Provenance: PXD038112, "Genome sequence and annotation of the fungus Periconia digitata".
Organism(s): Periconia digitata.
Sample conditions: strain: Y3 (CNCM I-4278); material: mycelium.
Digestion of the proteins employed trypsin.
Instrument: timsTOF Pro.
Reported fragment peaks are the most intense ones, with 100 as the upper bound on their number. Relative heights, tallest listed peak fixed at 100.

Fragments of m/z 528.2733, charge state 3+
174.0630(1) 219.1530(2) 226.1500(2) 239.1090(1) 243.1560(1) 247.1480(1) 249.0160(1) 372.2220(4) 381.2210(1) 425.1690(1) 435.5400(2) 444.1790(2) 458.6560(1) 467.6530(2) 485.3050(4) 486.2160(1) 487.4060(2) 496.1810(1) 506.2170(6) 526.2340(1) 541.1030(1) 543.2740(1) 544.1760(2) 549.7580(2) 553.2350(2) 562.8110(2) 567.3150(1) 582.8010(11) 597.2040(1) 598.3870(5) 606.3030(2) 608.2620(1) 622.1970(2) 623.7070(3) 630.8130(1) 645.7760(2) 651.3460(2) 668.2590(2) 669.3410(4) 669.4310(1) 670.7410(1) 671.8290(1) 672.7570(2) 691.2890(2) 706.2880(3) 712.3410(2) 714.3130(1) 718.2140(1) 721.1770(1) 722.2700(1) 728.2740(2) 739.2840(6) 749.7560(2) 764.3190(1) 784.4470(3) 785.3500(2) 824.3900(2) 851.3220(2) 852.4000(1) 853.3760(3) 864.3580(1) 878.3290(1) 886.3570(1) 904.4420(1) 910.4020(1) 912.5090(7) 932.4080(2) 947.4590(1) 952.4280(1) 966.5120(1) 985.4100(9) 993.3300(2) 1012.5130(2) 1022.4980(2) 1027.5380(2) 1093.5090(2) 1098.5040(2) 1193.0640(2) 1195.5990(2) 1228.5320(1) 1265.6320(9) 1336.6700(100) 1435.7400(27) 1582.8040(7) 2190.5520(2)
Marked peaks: a2 at 219.1530; y5^2 at 243.1560; b2 at 247.1480; y4 at 372.2220; y5 at 485.3050; b10^2 at 549.7580; y11^2 at 582.8010; y6 at 598.3870; b11^2 at 606.3030; y7 at 669.4310; y8 at 784.4470; y9 at 912.5090; y10 at 1027.5380; b10 at 1098.5040; y12 at 1265.6320; y13 at 1336.6700; y14 at 1435.7400; precursor at 1582.8040
Match: FVATHDQDALLGAPK, 99%
Mods: none | Formula: C71H111N19O22 | Theoretical neutral mass: 1581.8151 Da | Mass error: -10.7 ppm | Matched intensity: 61% | Backbone bonds with an ion: 11 of 14 | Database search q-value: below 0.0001 | Organism: Periconia digitata | Observed mass: 1581.798 Da